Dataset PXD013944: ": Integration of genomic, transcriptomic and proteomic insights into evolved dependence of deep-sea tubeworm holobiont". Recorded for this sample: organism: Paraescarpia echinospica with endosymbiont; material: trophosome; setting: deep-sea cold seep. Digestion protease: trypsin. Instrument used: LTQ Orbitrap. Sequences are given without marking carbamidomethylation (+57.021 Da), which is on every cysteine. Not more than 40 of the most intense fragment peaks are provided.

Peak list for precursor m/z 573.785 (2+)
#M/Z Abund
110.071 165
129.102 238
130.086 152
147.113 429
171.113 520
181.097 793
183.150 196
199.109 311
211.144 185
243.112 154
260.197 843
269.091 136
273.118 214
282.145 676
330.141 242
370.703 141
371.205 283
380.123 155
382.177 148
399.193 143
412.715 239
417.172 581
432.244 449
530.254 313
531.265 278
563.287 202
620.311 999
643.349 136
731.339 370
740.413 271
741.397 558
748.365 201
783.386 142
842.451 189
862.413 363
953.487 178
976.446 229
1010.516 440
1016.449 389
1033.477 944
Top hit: IGNNQGMGDIK, 99%
Formula: C46H79N15O17S
Theoretical neutral mass: 1145.5499 Da
Share of listed intensity explained: 56%
Cleavages seen: 9 of 10
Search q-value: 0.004
Neutral mass: 1145.555 Da
Specificity: one end was not made by the enzyme
Fragment annotation: 147.113 -> y1 +K, 260.197 -> y2 +I, 432.244 -> y4 +GD, 563.287 -> y5 +M, 282.145 -> y5²⁺, 620.311 -> y6 +G, 748.365 -> y7 +Q, 862.413 -> y8 +N, 976.446 -> y9 +N, 1033.477 -> y10 +G, 171.113 -> b2 +IG, 399.193 -> b4 +NN, 129.102 -> y1-H2O, 130.086 -> y1-NH3, 731.339 -> y7-NH3, 1016.449 -> y10-NH3, 382.177 -> b4-NH3, 371.205 -> a4